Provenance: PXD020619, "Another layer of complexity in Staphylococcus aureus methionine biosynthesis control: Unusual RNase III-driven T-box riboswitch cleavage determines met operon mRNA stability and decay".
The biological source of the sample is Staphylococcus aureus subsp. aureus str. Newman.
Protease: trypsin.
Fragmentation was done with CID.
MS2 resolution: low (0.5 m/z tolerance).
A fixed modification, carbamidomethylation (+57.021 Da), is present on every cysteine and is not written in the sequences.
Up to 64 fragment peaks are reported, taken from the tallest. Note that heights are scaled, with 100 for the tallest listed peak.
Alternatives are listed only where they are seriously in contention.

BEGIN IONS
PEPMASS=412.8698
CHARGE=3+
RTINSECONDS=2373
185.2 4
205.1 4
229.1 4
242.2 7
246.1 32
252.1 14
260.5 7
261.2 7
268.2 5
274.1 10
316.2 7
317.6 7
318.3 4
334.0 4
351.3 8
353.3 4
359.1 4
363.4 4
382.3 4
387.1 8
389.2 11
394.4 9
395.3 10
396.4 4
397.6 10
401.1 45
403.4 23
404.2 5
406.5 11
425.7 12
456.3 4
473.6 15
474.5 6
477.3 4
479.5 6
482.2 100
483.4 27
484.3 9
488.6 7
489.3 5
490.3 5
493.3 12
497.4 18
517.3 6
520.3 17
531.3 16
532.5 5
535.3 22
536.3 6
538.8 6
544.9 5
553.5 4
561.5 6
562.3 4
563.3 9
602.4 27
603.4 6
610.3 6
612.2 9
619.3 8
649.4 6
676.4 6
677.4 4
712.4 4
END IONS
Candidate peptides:
1. CILSNEMHPK[Label:13C(6)15N(2)] (very high)
Modified residues: a heavy SILAC label on K10; Calculated monoisotopic mass: 1235.5882 Da; Precursor error: -0.5 ppm; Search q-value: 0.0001; Neutral mass: 1235.588 Da; Order taken from the database: S4-N5, P9-K10
Assigned peaks: a2 246.1, y2 252.1, b2 274.1, b3 387.1, y3 389.2, y7++ 425.7, y8++ 482.2, b8++ 493.3, y4 520.3, y9++ 538.8, y5 649.4